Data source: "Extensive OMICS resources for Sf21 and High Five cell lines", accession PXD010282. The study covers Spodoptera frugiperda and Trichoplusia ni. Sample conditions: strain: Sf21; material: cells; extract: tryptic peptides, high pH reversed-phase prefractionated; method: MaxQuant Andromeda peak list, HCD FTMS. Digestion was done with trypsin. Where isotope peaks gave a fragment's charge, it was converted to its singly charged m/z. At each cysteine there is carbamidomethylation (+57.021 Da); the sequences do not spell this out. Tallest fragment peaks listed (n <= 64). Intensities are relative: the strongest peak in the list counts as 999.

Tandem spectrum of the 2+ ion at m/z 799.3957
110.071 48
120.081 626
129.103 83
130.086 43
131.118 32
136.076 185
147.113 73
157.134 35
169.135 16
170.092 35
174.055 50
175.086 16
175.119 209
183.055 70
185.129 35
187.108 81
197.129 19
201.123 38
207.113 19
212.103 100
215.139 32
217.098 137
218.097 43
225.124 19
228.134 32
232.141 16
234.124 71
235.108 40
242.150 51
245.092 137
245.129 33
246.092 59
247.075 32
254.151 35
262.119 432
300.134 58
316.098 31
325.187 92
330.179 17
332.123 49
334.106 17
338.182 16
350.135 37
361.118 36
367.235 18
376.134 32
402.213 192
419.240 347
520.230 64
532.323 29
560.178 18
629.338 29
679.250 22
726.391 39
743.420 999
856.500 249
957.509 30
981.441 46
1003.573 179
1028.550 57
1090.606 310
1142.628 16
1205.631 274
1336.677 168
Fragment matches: 120.08 is imm F | 175.12 is y1 | 207.11 is SF-CO internal | 212.10 is PN internal | 217.10 is SF-H2O internal | 218.10 is NM-CO internal | 228.13 is NI internal | 234.12 is a2 | 235.11 is SF internal | 245.09 is b2-NH3 | 245.13 is PF internal | 246.09 is NM internal | 247.08 is MD internal | 262.12 is b2 | 316.10 is MDS-H2O internal | 325.19 is LPN internal | 332.12 is DSF-H2O internal | 334.11 is MDS internal | 350.14 is DSF internal | 361.12 is NMD internal | 376.13 is b3-NH3 | 402.21 is y3-NH3 | 419.24 is y3 | 532.32 is y4 | 629.34 is y5-NH3 | 726.39 is y6-NH3 | 743.42 is y6 | 856.50 is y7 | 1003.57 is y8 | 1090.61 is y9 | 1205.63 is y10 | 1336.68 is y11
Suggested sequence: FNMDSFLPNIPFR (confidence 99%)
Modified residues: none
Chemical formula: C75H108N18O19S
Precursor mass error: +0.6 ppm
Share of listed intensity explained: 79%
Cleavages seen: 9 of 12
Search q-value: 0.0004
Precursor neutral mass: 1596.777 Da